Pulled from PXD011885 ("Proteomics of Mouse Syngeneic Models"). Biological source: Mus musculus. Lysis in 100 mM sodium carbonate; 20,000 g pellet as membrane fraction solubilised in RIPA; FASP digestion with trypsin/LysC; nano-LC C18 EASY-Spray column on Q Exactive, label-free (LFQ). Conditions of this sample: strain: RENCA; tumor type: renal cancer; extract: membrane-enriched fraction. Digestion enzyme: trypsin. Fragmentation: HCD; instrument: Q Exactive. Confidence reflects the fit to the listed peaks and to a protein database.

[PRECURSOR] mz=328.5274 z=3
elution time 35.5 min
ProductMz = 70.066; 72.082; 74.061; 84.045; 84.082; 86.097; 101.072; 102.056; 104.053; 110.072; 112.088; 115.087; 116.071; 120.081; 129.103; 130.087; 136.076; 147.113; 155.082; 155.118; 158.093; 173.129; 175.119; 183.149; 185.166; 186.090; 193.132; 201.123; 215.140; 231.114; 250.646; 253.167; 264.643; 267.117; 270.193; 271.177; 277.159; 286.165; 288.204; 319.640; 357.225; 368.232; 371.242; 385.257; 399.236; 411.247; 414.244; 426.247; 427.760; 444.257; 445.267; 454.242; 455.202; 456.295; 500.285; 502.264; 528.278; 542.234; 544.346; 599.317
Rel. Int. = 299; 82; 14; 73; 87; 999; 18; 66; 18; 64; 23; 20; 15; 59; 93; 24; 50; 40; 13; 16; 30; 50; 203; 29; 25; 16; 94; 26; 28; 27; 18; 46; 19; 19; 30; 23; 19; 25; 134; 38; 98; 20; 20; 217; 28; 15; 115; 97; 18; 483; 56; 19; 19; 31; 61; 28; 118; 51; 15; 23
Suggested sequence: LREEAPLR
Match probability: 99%
Could also be: none in contention
Chemical formula: C42H74N14O13
Calculated monoisotopic mass: 982.5560 Da
Precursor error: +4.5 ppm
Intensity explained: 57%
Protein match: LEM domain-containing protein 2 (Lemd2, Q6DVA0)
Species: Mus musculus
Residues whose order the peaks leave open: L1-R2
Peak identities:
  86.10 imm L/I
  70.07 imm P
  385.26 y3
  175.12 y1
  288.20 y2
  528.28 b4
  193.13 y3(2+)
  84.05 imm E-H2O
  102.06 imm E
  500.29 a4
  253.17 b2-NH3
  456.30 y4
  270.19 b2
  158.09 y1-NH3
  399.24 b3
  112.09 imm R-NH3
  271.18 y2-NH3
  599.32 b5
  368.23 y3-NH3
  371.24 a3
  264.64 b4(2+)